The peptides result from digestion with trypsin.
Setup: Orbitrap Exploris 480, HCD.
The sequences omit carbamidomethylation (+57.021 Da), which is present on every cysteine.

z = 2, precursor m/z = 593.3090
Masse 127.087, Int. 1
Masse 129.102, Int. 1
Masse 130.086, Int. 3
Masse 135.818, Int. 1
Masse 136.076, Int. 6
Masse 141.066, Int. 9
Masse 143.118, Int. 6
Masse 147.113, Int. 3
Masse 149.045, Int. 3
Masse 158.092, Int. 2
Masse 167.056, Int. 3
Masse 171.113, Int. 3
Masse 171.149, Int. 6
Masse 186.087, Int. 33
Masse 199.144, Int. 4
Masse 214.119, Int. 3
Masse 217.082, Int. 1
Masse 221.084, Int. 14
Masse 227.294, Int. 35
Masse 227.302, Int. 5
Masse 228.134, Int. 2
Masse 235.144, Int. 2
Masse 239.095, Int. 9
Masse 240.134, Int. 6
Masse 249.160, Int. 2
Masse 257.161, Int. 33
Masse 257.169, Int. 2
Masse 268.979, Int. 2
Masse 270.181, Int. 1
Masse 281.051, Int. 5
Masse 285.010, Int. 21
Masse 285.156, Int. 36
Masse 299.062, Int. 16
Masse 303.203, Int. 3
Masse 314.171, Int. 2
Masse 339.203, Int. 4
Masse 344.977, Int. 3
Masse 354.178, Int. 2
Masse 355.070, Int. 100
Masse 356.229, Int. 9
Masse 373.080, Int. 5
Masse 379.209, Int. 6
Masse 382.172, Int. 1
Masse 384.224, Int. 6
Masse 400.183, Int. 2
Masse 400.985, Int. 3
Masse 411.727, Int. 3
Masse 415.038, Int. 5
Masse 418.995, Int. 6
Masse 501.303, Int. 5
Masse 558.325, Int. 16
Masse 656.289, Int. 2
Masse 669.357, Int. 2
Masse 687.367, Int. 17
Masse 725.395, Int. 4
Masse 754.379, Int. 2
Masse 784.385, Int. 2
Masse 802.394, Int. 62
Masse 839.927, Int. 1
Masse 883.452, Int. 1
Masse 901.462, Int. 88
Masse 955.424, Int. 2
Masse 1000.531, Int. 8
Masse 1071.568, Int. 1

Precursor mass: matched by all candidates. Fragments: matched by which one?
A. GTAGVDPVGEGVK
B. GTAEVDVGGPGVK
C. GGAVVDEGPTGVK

Option: C; peptide: GGAVVDEGPTGVK.

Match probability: 0.99
Ion assignments: y1-H2O (129.102), y1-NH3 (130.086), internal AV-CO (143.118), y1 (147.113), a3 (158.092), internal AV (171.113), internal VV-CO (171.149), b3 (186.087), internal VV (199.144), internal GAV (228.134), a4 (257.161), internal AVV (270.181), b4 (285.156), y3 (303.203), internal VVD (314.171), a5 (356.229), b5 (384.224), y5 (501.303), y6 (558.325), y7-H2O (669.357), y7 (687.367), y8-H2O (784.385), y8 (802.394), y9-H2O (883.452), y9 (901.462), y10 (1000.531), y11 (1071.568)